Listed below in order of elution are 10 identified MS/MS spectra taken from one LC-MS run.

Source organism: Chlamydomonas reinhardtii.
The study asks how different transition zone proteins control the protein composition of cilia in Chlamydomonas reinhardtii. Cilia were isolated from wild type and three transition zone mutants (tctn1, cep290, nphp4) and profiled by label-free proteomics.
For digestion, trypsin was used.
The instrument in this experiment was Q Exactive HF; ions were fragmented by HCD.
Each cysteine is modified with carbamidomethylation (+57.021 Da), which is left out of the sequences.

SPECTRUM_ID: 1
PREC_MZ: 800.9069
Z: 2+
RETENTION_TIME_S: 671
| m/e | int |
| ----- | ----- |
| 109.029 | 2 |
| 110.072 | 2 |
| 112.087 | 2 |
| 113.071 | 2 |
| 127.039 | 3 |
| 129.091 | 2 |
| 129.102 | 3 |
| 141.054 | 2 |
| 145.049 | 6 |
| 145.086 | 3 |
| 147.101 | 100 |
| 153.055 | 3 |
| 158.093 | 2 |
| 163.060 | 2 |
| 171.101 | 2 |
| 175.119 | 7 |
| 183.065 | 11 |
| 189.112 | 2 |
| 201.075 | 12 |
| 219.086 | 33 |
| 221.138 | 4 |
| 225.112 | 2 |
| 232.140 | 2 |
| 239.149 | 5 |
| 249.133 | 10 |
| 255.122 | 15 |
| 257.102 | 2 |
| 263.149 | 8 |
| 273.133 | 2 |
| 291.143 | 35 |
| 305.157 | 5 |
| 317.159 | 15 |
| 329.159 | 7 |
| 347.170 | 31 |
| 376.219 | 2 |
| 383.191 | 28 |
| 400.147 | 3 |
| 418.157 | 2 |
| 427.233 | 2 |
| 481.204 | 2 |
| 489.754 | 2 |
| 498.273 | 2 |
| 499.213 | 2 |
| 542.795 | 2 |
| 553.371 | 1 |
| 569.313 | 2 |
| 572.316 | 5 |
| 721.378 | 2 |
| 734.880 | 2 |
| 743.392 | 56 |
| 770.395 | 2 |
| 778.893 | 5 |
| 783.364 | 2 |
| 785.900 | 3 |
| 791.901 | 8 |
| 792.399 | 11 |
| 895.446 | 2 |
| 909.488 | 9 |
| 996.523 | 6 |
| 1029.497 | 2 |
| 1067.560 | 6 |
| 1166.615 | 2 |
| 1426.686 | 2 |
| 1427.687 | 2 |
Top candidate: DGTGSVASPTRPTAAGR (fairly high, 90%)
Theoretical neutral mass: 1599.7965 Da
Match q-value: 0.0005
Assignments: y1 at 175.119, y2 at 232.140, y6 at 572.316, y11^2 at 542.795, y16^2 at 743.392, b5 at 418.157, b11 at 1029.497, b16 at 1426.686, y1-NH3 at 158.093, y9-NH3 at 909.488, y10-NH3 at 996.523, y10-H2O^2 at 498.273, y11-NH3 at 1067.560, y16-NH3^2 at 734.880, b5-H2O at 400.147, b6-H2O at 499.213, precursor-H2O^2 at 791.901, precursor-NH3^2 at 792.399, imm. R-NH3 at 112.087, b16+i at 1427.687

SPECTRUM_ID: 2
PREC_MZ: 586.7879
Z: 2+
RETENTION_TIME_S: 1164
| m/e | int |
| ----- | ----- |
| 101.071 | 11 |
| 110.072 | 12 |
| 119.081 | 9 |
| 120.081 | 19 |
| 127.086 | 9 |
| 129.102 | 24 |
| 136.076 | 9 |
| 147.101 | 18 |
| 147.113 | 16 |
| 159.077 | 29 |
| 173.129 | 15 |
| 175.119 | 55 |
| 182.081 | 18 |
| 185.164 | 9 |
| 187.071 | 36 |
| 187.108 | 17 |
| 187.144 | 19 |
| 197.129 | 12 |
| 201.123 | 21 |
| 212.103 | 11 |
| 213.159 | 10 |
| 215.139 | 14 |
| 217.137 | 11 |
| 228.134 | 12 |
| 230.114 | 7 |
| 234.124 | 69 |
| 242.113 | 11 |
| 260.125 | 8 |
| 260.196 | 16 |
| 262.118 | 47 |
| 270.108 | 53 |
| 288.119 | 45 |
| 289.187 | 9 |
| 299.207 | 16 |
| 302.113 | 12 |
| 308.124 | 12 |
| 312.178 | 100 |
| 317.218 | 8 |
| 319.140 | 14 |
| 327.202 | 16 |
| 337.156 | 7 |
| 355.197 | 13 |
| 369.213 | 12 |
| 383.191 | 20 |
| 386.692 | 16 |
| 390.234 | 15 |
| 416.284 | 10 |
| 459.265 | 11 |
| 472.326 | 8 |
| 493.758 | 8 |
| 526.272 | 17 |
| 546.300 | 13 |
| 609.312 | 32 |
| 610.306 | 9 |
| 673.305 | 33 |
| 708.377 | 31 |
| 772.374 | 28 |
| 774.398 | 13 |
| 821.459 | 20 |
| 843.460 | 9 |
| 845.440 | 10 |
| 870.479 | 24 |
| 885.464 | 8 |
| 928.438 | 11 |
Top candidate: DATLVM(+15.99)VDHR (fairly high, 90%)
Theoretical neutral mass: 1171.5656 Da
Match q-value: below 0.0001
Assignments: y1 at 175.119, y2 at 312.178, y4 at 526.272, y5 at 673.305, y5^2 at 337.156, y6 at 772.374, y6^2 at 386.692, y7 at 885.464, y8^2 at 493.758, b2 at 187.071, b3 at 288.119, y5-CH4SO at 609.312, y6-CH4SO at 708.377, y7-CH4SO at 821.459, b3-H2O at 270.108, b4-H2O at 383.191, a2 at 159.077, a3 at 260.125, internal LVM(+15.99)V at 459.265, imm. H at 110.072

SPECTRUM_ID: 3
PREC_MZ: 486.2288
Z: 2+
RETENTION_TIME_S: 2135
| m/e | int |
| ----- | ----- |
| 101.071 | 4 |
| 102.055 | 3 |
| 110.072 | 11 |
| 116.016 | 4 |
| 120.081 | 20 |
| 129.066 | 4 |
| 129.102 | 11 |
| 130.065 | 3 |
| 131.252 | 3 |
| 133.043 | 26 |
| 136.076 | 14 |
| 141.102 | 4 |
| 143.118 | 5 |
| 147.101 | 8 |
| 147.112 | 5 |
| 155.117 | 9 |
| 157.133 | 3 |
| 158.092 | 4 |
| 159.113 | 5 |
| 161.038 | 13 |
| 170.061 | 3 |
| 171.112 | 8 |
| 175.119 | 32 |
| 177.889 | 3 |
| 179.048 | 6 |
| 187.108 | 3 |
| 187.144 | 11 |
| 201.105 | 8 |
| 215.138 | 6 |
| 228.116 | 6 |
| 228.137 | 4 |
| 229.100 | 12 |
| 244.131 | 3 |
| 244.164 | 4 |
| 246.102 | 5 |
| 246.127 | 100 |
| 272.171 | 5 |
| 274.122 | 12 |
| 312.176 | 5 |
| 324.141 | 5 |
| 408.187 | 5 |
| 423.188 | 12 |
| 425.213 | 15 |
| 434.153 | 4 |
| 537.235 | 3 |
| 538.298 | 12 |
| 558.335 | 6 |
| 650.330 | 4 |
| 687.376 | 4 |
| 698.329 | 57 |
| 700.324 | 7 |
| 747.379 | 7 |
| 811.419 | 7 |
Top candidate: CICLSYR (high, 99%)
Theoretical neutral mass: 970.4365 Da
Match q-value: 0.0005
Assignments: y1 at 175.119, y3 at 425.213, y4 at 538.298, y5 at 698.329, y6 at 811.419, b2 at 274.122, b3 at 434.153, y1-NH3 at 158.092, y3-NH3 at 408.187, a1 at 133.043, a2 at 246.127, imm. Y at 136.076

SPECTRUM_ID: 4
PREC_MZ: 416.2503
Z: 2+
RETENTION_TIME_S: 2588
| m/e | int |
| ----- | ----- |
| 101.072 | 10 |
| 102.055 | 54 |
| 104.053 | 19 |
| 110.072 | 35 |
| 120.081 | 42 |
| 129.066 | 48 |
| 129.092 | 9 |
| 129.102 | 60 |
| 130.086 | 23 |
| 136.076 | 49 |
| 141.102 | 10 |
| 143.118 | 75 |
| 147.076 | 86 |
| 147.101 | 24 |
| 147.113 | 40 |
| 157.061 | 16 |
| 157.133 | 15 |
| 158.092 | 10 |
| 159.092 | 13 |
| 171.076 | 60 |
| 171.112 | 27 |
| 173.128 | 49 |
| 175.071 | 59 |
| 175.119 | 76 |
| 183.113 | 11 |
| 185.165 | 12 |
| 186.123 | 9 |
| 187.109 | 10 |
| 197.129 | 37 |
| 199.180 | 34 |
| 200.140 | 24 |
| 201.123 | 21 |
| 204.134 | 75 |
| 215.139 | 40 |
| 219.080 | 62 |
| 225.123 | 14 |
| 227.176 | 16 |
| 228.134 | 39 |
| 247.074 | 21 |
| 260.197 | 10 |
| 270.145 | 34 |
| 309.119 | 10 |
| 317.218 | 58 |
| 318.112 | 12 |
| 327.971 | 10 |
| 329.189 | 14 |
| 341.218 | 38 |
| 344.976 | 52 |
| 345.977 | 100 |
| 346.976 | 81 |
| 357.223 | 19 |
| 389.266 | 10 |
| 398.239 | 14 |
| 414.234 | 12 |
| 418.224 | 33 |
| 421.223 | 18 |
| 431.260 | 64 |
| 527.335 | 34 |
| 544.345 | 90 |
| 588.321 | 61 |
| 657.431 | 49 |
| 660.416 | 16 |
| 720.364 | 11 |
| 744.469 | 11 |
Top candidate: SSLINLGK (high, 99%)
Theoretical neutral mass: 830.4862 Da
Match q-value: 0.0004
Assignments: y1 at 147.113, y2 at 204.134, y3 at 317.218, y4 at 431.260, y5 at 544.345, y6 at 657.431, b2 at 175.071, y1-H2O at 129.102, y1-NH3 at 130.086, y2-H2O at 186.123, y2-NH3 at 187.109, y4-NH3 at 414.234, b2-H2O at 157.061, b3-H2O at 270.145, a2 at 147.076, internal LIN at 341.218, internal INLG at 398.239

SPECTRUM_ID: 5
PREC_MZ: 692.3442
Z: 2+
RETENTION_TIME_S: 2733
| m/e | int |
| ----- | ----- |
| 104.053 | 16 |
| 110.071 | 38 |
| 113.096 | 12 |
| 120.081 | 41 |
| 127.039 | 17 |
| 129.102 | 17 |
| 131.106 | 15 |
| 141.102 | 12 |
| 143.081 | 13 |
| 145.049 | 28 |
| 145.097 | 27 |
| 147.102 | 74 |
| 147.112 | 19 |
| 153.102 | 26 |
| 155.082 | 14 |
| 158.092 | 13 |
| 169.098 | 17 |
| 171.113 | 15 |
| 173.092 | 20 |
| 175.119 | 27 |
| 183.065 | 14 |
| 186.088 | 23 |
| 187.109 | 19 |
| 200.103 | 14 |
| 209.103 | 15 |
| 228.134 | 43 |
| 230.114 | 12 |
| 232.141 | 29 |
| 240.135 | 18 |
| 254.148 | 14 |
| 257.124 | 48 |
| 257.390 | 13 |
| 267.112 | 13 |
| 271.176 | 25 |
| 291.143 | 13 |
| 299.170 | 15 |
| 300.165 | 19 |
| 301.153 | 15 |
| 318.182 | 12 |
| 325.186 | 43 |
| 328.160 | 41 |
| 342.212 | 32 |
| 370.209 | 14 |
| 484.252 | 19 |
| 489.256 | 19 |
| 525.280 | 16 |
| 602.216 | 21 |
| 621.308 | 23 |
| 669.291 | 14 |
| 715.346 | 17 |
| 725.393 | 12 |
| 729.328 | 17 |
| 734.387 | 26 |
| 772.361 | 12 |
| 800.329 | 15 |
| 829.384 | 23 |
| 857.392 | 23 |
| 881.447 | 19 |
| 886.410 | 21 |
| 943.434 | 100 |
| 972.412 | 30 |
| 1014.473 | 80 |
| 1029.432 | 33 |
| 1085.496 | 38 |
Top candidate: LGGAAAGGGGPEAWGR (high, 99%)
Theoretical neutral mass: 1382.6691 Da
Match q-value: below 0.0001
Assignments: y1 at 175.119, y2 at 232.141, y4 at 489.256, y6 at 715.346, y7 at 772.361, y8 at 829.384, y9 at 886.410, y10 at 943.434, y11 at 1014.473, y12 at 1085.496, b2 at 171.113, b3 at 228.134, b4 at 299.170, b5 at 370.209, y1-NH3 at 158.092, b2-H2O at 153.102, a4 at 271.176, a5 at 342.212, internal GGA at 186.088, internal GAA at 200.103, internal GGAA at 257.124

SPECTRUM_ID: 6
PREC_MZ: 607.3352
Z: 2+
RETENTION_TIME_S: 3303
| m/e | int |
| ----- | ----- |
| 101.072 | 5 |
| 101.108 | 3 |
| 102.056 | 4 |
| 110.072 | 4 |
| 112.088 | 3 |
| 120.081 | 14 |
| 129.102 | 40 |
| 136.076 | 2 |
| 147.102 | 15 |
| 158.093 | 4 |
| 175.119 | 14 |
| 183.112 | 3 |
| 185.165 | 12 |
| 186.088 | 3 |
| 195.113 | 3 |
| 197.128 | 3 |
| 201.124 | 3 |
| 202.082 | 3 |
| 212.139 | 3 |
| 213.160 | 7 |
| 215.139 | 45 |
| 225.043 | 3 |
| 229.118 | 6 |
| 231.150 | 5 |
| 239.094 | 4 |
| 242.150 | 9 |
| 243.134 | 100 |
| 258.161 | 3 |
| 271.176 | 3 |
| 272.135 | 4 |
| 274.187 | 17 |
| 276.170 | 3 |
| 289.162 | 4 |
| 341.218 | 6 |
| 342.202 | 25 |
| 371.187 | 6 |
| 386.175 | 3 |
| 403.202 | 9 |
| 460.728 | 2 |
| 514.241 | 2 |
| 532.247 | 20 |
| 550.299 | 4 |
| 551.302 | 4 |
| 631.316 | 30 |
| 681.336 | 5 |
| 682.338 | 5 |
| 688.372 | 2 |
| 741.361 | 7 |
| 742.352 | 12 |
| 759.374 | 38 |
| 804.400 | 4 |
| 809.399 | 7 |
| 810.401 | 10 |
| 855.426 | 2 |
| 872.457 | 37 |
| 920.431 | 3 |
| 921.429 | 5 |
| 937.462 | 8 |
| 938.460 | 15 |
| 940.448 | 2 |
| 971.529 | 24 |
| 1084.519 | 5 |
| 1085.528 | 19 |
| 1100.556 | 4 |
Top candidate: LEVLQVENNR (fairly high, 90%)
Theoretical neutral mass: 1212.6463 Da
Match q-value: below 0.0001
Assignments: y1 at 175.119, y2 at 289.162, y3 at 403.202, y4 at 532.247, y5 at 631.316, y6 at 759.374, y7 at 872.457, y8 at 971.529, b2 at 243.134, b3 at 342.202, y1-NH3 at 158.093, y2-NH3 at 272.135, y3-NH3 at 386.175, y4-H2O at 514.241, y6-H2O at 741.361, y6-NH3 at 742.352, y6-H2O^2 at 371.187, y7-NH3 at 855.426, a2 at 215.139, internal VL-CO at 185.165, internal EV-CO at 201.124, internal VL at 213.160, internal EV at 229.118, internal LQ at 242.150, internal VLQ at 341.218, imm. Q at 101.072, imm. E at 102.056, imm. R-NH3 at 112.088
Probable second peptide in the scan: KFQQMFEVR, 2+, precursor 606.82. Ions: y2 at 274.187, b2 at 276.170, y4 at 550.299, y5 at 681.336, y6 at 809.399, b6 at 810.401, y8 at 1084.519

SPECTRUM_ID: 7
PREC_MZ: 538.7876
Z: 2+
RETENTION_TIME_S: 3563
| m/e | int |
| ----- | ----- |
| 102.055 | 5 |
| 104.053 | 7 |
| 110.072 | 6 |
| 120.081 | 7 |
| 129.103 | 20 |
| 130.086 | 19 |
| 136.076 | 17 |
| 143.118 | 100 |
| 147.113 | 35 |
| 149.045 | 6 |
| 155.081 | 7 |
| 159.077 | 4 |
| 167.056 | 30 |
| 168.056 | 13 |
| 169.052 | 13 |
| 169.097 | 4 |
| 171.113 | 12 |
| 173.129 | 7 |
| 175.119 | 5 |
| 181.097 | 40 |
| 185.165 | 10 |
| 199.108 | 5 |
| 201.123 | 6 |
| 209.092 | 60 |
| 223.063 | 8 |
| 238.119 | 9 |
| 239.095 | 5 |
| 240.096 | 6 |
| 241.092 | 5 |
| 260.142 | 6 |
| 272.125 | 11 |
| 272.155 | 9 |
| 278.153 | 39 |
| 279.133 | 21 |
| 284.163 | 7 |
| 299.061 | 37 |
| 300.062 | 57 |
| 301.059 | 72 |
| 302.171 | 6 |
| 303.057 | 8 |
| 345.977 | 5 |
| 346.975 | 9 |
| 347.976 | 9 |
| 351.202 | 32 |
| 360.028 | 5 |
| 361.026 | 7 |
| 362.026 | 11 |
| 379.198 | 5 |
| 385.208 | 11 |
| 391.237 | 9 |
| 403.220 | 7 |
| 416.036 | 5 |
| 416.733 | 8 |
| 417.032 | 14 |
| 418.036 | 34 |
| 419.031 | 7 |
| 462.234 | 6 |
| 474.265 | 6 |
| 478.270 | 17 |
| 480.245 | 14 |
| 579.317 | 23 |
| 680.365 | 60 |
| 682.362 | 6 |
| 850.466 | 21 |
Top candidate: EPGLTTSIMK (high, 99%)
Theoretical neutral mass: 1075.5583 Da
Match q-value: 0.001
Assignments: y1 at 147.113, y2 at 278.153, y3 at 391.237, y4 at 478.270, y5 at 579.317, y6 at 680.365, y8 at 850.466, y9^2 at 474.265, y1-H2O at 129.103, y1-NH3 at 130.086, y2-H2O at 260.142, y8-H2O^2 at 416.733, b2-H2O at 209.092, b4-H2O at 379.198, b5-H2O at 480.245, a1 at 102.055, a2 at 199.108, internal TSI-H2O at 284.163, internal TSI at 302.171, internal LTTS at 403.220, imm. M at 104.053

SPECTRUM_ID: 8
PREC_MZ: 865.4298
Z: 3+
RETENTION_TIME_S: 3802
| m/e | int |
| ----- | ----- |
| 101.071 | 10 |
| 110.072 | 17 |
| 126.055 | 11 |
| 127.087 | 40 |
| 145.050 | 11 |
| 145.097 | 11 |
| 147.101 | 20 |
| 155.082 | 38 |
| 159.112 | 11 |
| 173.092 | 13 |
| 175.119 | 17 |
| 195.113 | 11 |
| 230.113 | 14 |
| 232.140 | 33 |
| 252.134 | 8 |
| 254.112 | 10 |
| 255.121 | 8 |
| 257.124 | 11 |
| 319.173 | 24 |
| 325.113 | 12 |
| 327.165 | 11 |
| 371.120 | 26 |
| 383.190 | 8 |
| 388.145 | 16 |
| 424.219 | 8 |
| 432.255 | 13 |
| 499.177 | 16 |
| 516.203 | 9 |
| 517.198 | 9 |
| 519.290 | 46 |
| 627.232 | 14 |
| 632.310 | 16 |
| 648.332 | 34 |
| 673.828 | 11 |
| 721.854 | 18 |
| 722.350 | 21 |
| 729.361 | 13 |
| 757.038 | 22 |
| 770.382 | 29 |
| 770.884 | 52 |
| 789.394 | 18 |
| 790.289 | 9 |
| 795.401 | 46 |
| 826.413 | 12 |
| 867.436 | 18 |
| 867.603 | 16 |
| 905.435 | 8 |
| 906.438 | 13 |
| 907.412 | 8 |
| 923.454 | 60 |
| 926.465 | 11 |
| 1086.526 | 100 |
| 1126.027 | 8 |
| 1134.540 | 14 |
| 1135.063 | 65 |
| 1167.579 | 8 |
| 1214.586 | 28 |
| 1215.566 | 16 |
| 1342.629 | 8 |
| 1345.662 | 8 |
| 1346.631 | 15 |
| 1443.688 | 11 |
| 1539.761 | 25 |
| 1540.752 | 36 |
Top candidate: TAGPPPGTAPAHPPPGGSYHLVTDGSR (fairly high, 90%)
Theoretical neutral mass: 2593.2673 Da
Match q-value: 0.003
Assignments: y1 at 175.119, y3 at 319.173, y13 at 1345.662, y14^2 at 721.854, y15 at 1539.761, y15^2 at 770.382, b2 at 173.092, b3 at 230.113, b4 at 327.165, b5 at 424.219, y8-NH3 at 867.436, b2-H2O at 155.082, a2 at 145.097, internal GPP at 252.134, imm. H at 110.072, y14^2+i at 722.350, y15^2+i at 770.884, y15+i at 1540.752
Probable second peptide in the scan: ESGDQQYQFESSLGR, 2+, precursor 865.89. Ions: y2 at 232.140, y4 at 432.255, y5 at 519.290, y6 at 648.332, y7 at 795.401, y8 at 923.454, y9 at 1086.526, y10 at 1214.586

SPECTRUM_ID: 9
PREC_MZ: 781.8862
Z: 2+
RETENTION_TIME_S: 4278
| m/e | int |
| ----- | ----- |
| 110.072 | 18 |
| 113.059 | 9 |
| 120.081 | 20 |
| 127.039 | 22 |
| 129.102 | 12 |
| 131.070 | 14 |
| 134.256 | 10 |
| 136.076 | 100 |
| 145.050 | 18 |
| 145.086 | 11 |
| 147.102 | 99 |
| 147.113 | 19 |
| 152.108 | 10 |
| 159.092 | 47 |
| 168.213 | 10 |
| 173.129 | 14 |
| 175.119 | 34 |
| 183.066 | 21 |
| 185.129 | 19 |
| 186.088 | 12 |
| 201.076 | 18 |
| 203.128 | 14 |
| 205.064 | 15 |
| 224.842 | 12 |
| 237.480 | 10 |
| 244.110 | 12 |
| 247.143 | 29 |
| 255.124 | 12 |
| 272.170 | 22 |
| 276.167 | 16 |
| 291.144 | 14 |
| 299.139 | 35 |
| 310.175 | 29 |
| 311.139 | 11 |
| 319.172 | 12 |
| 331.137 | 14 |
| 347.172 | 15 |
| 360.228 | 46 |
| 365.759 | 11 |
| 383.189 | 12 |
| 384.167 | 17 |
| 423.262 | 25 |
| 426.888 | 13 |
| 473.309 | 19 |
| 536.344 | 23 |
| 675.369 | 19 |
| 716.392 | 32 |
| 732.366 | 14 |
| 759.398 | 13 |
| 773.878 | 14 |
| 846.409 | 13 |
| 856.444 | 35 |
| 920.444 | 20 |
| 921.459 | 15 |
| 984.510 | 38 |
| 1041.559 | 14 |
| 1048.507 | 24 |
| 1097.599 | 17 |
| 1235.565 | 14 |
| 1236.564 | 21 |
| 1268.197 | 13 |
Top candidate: WGSAIQGM(+15.99)PLTETR (high, 99%)
Theoretical neutral mass: 1561.7559 Da
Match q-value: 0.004
Assignments: y1 at 175.119, y2 at 276.167, y6 at 716.392, y8 at 920.444, y9 at 1048.507, b2 at 244.110, b3 at 331.137, y7-NH3 at 846.409, y9-CH4SO at 984.510, y10-CH4SO at 1097.599, b4-H2O at 384.167, imm. W at 159.092

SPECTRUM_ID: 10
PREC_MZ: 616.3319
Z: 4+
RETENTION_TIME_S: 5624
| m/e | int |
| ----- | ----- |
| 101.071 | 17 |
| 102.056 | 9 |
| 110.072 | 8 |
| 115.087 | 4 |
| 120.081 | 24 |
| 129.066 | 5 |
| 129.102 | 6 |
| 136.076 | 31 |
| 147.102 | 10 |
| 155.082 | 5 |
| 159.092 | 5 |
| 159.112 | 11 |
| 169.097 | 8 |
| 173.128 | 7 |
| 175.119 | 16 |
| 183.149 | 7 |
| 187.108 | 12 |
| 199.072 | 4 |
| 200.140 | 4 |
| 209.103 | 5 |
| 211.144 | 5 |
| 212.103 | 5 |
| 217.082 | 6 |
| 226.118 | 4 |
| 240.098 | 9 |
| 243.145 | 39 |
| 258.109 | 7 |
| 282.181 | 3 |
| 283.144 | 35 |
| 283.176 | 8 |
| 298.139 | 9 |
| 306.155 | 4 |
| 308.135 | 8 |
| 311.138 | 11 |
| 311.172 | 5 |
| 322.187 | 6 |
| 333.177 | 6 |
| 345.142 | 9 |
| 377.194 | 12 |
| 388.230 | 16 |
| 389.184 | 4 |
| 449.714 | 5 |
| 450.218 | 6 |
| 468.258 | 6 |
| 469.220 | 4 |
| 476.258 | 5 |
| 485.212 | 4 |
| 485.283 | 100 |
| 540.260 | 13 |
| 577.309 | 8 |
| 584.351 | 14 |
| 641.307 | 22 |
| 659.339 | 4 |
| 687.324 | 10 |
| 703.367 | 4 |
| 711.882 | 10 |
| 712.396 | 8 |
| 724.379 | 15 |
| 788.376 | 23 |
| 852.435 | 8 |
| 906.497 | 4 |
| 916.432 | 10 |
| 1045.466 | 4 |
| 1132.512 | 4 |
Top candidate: YFPAHAPGKPIALNDGTQVPGGVR (fairly high, 90%)
Theoretical neutral mass: 2461.2866 Da
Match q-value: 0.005
Assignments: y1 at 175.119, y4 at 388.230, y5 at 485.283, y5^2 at 243.145, y6 at 584.351, b2 at 311.138, b6 at 687.324, y5-NH3 at 468.258, a2 at 283.144, internal PG at 155.082, internal PA at 169.097, internal PI-CO at 183.149, internal AH at 209.103, internal PI at 211.144, internal PGG at 212.103, internal APG at 226.118, internal PIA at 282.181, internal PGK at 283.176, internal PAH at 306.155, internal VPGG at 311.172, internal PAHA at 377.194, imm. Q at 101.071, imm. H at 110.072, imm. F at 120.081, imm. Y at 136.076